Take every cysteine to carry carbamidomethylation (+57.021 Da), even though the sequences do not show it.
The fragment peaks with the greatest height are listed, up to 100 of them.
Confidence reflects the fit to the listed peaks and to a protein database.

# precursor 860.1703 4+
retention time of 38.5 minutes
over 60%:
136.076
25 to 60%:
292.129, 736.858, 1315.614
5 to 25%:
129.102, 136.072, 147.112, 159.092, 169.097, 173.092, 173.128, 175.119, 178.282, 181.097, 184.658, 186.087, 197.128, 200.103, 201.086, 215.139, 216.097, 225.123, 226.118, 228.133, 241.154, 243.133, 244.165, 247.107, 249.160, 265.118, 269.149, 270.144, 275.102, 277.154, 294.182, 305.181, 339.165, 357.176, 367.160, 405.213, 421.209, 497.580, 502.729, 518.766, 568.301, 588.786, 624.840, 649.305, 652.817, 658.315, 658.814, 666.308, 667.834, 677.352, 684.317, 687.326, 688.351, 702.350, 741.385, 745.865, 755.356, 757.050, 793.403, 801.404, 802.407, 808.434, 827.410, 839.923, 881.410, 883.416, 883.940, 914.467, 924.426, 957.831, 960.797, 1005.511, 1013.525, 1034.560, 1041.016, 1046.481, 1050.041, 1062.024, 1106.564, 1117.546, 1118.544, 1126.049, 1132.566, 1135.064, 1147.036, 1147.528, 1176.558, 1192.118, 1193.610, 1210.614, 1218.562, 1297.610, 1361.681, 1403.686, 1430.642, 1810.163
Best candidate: RNFKEGSDIEAGVSLYQIDPATYQATYDSAK, probability 0.99
Modified residues: none | Elemental formula: C151H229N39O53 | Explained intensity: 45% | Backbone bonds with an ion: 16 of 30 | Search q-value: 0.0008 | Protein: Multidrug efflux pump subunit AcrA (acrA, P0AE07) | Neutral mass: 3436.652 Da | Residues whose order the peaks leave open: R1-E10, A11-G12, Q17-I18, T26-D28, S29-A30
Annotation: [(147.112, "y1"), (305.181, "y3"), (684.317, "y6"), (755.356, "y7"), (883.416, "y8"), (1046.481, "y9"), (1147.528, "y10"), (1218.562, "y11"), (1315.614, "y12"), (658.315, "y12²⁺"), (1430.642, "y13"), (1176.558, "b10"), (588.786, "b10²⁺"), (652.817, "b12²⁺"), (1403.686, "b13"), (702.350, "b13²⁺"), (745.865, "b14²⁺"), (497.580, "b14³⁺"), (802.407, "b15²⁺"), (883.940, "b16²⁺"), (1062.024, "b19²⁺"), (129.102, "y1-H2O"), (666.308, "y6-H2O"), (1297.610, "y12-H2O"), (649.305, "y12-H2O²⁺"), (801.404, "b7-H2O"), (736.858, "b14-H2O²⁺"), (793.403, "b15-H2O²⁺"), (228.133, "int. AGV"), (270.144, "int. PAT"), (357.176, "int. QID"), (405.213, "int. FKE"), (136.076, "imm. Y"), (658.814, "y12²⁺ iso1")]

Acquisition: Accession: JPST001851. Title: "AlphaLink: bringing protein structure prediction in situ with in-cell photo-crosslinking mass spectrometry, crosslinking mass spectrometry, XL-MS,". The biological material was derived from Escherichia coli. Protein digestion was performed with trypsin. Instrument: Orbitrap Fusion Lumos.